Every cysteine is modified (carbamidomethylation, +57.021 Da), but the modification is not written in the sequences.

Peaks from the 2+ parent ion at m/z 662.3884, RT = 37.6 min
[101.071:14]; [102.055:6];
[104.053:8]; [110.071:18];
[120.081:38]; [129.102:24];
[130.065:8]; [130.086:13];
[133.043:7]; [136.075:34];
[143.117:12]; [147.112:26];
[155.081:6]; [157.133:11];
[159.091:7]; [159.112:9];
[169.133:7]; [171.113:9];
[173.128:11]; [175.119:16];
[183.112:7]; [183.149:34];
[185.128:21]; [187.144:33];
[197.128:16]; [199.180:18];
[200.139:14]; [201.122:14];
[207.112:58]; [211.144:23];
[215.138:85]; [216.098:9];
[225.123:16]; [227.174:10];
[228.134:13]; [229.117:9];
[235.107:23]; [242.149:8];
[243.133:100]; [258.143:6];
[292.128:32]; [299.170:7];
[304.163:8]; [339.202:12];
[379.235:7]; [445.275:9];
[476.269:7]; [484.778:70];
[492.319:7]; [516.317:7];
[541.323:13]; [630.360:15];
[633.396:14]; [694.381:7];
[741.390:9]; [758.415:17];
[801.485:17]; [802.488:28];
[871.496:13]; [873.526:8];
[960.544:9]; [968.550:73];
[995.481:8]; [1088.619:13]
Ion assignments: 147.11 = y1+ | 445.28 = y4+ | 516.32 = y5+ | 630.36 = y6+ | 758.42 = y7+ | 871.50 = y8+ | 968.55 = y9+ | 484.78 = y9++ | 541.32 = y10++ | 243.13 = b2+ | 129.10 = y1-H2O+ | 130.09 = y1-NH3+ | 258.14 = y2-NH3+ | 741.39 = y7-NH3+ | 476.27 = y9-NH3++ | 225.12 = b2-H2O+ | 102.06 = a1+ | 215.14 = a2+ | 143.12 = int. GL-CO | 171.11 = int. GL | 183.15 = int. LP-CO | 199.18 = int. LL-CO | 211.14 = int. LP | 227.17 = int. LL | 242.15 = int. LQ | 299.17 = int. GLQ | 339.20 = int. PLQ | 101.07 = immonium Q
Possible peptides:
#1 ELLPLQNAGLQK (99%)
Monoisotopic mass: 1322.7558 Da
Precursor mass error: +4.9 ppm
Bonds covered: 8 of 11
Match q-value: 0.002
Neutral mass: 1322.762 Da
Residues the ladder does not order: E1-L2, G9-Q11

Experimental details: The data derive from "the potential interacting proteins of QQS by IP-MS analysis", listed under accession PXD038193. Sample species: Arabidopsis thaliana. Sample details: material: anthers; time: flower stage 12-15; genotype: QQS overexpression (35S:QQS-Flag); extract: anti-FLAG immunoprecipitation. Digest: trypsin. Setup: LTQ, HCD.